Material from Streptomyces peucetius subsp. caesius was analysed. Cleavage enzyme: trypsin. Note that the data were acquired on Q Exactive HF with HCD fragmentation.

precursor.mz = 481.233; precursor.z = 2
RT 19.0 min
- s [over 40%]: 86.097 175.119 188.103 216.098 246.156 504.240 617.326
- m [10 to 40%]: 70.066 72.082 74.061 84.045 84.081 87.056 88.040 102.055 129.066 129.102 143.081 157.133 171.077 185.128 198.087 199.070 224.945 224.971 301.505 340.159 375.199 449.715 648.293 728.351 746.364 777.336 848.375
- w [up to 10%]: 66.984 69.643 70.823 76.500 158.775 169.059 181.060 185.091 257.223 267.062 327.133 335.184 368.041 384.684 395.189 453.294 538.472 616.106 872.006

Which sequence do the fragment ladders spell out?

A precursor at m/z 481.233 with charge 2+ means a neutral mass of 960.451 Da.

y ladder, read from the C-terminal end, beginning with water plus a proton (19.018):
y1 175.119: +156.101 = R
y2 246.156: +71.037 = A
y3 375.199: +129.043 = E
y4 504.240: +129.041 = E
y5 617.326: +113.086 = L/I
y6 746.364: +129.038 = E
Interval from the last y ion to the full peptide (MH+): 215.09 = a gap, perhaps N + T, or Q + S

From these steps alone: {215.09}ELEEAR. Mass does not tell L from I, so L stands for either.

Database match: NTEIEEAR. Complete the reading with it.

The gap of 215.09 is NT, calculated 215.091.
Total: 960.451 Da calculated, 960.451 Da from the precursor.

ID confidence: very high
Peak annotations:
ion	m/z
y1	175.119
y2	246.156
y3	375.199
y4	504.240
y5	617.326
y6	746.364
b2	216.098
y6-H2O	728.351
b2-H2O	198.087
b2-NH3	199.070
b3-H2O	327.133
a1	87.056
a2	188.103
immonium T	74.061
immonium E-H2O	84.045
immonium L/I	86.097
immonium E	102.055